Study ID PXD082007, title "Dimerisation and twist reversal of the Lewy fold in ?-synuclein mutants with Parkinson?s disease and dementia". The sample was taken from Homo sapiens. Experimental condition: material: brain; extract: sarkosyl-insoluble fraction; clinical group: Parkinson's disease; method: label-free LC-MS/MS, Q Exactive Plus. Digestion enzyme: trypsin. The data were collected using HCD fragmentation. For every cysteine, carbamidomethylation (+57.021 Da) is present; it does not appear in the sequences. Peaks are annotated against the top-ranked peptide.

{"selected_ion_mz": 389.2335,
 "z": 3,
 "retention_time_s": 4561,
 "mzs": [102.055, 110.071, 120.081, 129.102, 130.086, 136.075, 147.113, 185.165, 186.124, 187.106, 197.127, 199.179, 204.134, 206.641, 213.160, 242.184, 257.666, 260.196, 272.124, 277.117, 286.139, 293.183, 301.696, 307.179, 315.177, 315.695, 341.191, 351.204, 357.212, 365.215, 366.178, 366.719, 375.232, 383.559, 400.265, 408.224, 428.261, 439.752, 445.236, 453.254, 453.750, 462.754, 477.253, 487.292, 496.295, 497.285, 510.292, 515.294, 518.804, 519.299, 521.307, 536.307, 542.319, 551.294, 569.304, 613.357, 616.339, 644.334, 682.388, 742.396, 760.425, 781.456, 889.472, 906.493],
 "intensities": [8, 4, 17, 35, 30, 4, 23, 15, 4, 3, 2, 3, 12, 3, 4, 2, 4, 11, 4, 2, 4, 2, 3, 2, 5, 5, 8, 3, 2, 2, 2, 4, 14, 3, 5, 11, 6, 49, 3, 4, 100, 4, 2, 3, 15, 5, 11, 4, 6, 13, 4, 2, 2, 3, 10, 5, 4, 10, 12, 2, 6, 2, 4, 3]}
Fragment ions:
147.11: y1
260.20: y2
536.31: y4
206.64: b3++
315.70: b5++
906.49: b7
453.75: b7++
510.29: b8++
129.10: y1-H2O
130.09: y1-NH3
242.18: y2-H2O
120.08: b2-NH3++
542.32: b4-NH3
613.36: b5-NH3
307.18: b5-NH3++
760.43: b6-NH3
889.47: b7-NH3
445.24: b7-NH3++
383.56: prec-NH3+++
277.12: int FE
366.18: int FAF
102.06: Imm-E
Sequences that fit:
1. VRRFAFELK [95%]
Theoretical neutral mass: 1164.6768 Da
Mass error: +1.6 ppm
Matched intensity: 50%
Backbone bonds with an ion: 4 of 8
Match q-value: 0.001
Taxon: Homo sapiens
Observed mass: 1164.679 Da
Residues whose order the peaks leave open: V1-R3, F4-A5, F6-E7
Probable co-eluting peptide: VLGDVIEVHGK/3 at m/z 389.22, with y2 204.13, b2 213.16, y3 341.19, y5 569.30, y6 682.39, y7 781.46